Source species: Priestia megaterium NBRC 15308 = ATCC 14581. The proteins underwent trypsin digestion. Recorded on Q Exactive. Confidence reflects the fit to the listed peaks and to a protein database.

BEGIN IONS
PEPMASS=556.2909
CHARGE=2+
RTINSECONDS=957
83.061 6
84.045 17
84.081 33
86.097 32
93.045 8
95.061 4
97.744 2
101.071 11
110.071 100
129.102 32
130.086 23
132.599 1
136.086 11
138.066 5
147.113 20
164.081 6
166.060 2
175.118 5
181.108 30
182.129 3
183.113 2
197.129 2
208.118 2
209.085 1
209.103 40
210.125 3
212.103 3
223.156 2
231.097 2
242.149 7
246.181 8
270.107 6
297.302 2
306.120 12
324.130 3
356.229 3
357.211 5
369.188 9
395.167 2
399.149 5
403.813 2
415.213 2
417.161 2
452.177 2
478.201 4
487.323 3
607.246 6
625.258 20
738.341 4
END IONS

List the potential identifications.
HADATEIQVK 0.99

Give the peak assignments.
84.045 → immonium E-H2O
84.081 → immonium K-NH3
86.097 → immonium L/I
101.071 → immonium Q
110.071 → immonium H
129.102 → y(1)-H2O
130.086 → y(1)-NH3
147.113 → y(1)
181.108 → a(2)
209.103 → b(2)
231.097 → internal TE
242.149 → internal IQ
246.181 → y(2)
306.120 → b(3)-H2O
324.130 → b(3)
356.229 → y(3)-H2O
357.211 → y(3)-NH3
395.167 → b(4)
417.161 → internal DATE
478.201 → b(5)-H2O
487.323 → y(4)
607.246 → b(6)-H2O
625.258 → b(6)
738.341 → b(7)

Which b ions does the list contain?
b2, b3, b4, b6 and b7.